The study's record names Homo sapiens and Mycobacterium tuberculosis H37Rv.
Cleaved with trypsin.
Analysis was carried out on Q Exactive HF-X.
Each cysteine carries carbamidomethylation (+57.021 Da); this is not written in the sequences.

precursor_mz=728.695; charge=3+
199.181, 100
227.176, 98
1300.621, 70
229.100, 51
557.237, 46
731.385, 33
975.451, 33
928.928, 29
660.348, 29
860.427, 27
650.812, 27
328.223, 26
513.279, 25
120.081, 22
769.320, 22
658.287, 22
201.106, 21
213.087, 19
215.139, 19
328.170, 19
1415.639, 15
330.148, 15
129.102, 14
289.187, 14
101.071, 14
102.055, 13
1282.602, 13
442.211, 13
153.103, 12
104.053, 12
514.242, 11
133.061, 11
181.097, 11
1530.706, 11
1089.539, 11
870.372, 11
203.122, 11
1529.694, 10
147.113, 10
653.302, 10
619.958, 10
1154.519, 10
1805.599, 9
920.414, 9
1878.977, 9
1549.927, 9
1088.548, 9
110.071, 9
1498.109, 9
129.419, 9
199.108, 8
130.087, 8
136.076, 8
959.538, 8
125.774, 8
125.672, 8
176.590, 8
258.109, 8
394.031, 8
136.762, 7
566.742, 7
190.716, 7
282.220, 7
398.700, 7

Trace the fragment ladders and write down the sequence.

The neutral mass of the precursor (m/z 728.695, 3+) is 2183.063 Da.

Reading from the C-terminal end, the y series starts at water plus a proton (19.018):
y1 147.113: +128.095 = K
y3 289.187: +142.074 = a gap consistent with A + A
y5 513.279: +224.092 = a gap that fits H + S (order open)
y6 660.348: +147.069 = F
y7 731.385: +71.037 = A
y8 860.427: +129.042 = E
y9 975.451: +115.024 = D
y10 1088.548: +113.097 = L/I
y12 1300.621: +212.073 = a gap that fits D + P (order open)
y13 1415.639: +115.018 = D
y14 1529.694: +114.055 = N
Last y ion to whole peptide (MH+): 654.38 = an unassigned stretch

We read the b series from the N-terminus, starting from a proton (1.007):
b2 227.176: +226.169 = a gap consistent with L/I + L/I
b3 328.223: +101.047 = T

b 328.223 plus y 1529.694 differs from the neutral mass plus two protons by 327.16 = an unassigned stretch

That gives [226.169 Da]T[327.16 Da]ND[212.073 Da]LDEAF[224.092 Da][142.074 Da]K; these steps do not settle the rest. L is written for L/I.

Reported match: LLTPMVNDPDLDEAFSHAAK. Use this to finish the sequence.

226.169 Da is LL, whose residues add up to 226.168.
327.16 Da is PMV, whose residues add up to 327.162.
212.073 Da is PD, whose residues add up to 212.080.
224.092 Da is SH, whose residues add up to 224.091.
142.074 Da is AA, whose residues add up to 142.074.
Its calculated mass is 2183.057 Da, and the precursor gives 2183.063.

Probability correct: 99%
Peak annotations:
imm E 102.055
imm M 104.053
imm H 110.071
imm F 120.081
y1-H2O 129.102
y1-NH3 130.087
y1 147.113
internal-TP-H2O 181.097
internal-TP 199.108
a2 199.181
internal-PM-CO 201.106
internal-DP 213.087
internal-LT 215.139
b2 227.176
internal-PM 229.100
y3 289.187
internal-PMV 328.170
b3 328.223
internal-TPM 330.148
internal-PMVN 442.211
y5 513.279
internal-PMVND 557.237
y12^2 650.812
y18^3 653.302
y6 660.348
y7 731.385
y8 860.427
y17-NH3^2 920.414
y17^2 928.928
y9 975.451
y10 1088.548
y12-H2O 1282.602
y12 1300.621
y13 1415.639
y14 1529.694
y14 13C 1530.706